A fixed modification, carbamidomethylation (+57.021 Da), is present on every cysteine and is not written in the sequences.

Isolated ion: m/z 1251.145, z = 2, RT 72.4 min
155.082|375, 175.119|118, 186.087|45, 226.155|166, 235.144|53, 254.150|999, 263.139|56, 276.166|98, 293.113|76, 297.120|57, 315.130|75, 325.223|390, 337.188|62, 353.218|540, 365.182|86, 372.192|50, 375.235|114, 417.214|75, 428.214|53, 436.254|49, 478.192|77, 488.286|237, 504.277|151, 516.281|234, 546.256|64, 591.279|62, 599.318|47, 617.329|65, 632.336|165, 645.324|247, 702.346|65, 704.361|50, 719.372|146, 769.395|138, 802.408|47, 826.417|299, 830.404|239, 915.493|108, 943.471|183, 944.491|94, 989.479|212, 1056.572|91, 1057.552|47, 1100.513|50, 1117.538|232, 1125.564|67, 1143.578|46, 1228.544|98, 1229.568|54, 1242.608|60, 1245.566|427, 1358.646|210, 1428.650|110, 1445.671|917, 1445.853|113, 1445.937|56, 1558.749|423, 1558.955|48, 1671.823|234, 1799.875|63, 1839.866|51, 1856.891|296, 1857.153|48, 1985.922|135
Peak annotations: b2 (155.08), y1 (175.12), internal-GQ (186.09), a3 (226.16), internal-VY-28 (235.14), b3 (254.15), internal-VY (263.14), y2 (276.17), internal-YE (293.11), internal-EGQ-18 (297.12), internal-EGQ (315.13), a4 (325.22), b4 (353.22), y3 (375.24), internal-EGQL (428.21), internal-YEGQ (478.19), a5 (488.29), y4 (504.28), b5 (516.28), a6 (617.33), y5 (632.34), b6 (645.32), b7 (702.35), y6 (769.40), a8 (802.41), y7 (826.42), b8 (830.40), y8 (989.48), b10 (1056.57), y9-17 (1100.51), y9 (1117.54)
Possible peptides:
* PGVVYEGQLISIQQYGHQEVTR	99%
Modifications: none | Formula: C111H173N31O35 | Calculated monoisotopic mass: 2500.2710 Da | Share of listed intensity explained: 56% | From protein: Fibronectin (FN1, P02751) | Organism: Homo sapiens | Measured neutral mass: 2500.275 Da

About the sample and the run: The sample was prepared from Homo sapiens. Sample details: clinical group: histologically normal; time: fetal; material: placenta; extract: basic reversed-phase peptide fractionation; method: basic reversed-phase fractionation, LTQ Orbitrap Elite; fraction: 18. The proteins had been digested by trypsin. The peptide ions were fragmented by HCD.